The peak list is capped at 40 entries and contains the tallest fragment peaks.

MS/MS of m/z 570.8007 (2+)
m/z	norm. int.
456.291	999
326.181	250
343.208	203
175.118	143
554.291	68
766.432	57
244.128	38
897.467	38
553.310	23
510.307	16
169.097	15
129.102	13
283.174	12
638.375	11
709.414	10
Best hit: SGVMGANIVHR (0.99)
Molecular formula: C47H81N17O14S
Mass error: -0.1 ppm
Matched intensity: 16%
Cleavages seen: 5 of 10
Measured neutral mass: 1139.587 Da
Identified fragments: 175.118 is y1, 638.375 is y5, 709.414 is y6, 766.432 is y7, 897.467 is y8, 244.128 is b3

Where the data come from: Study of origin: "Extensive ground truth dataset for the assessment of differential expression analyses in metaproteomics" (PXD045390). Enzymatic digestion was performed using trypsin. Spectra from Orbitrap Exploris 480, fragmentation method HCD.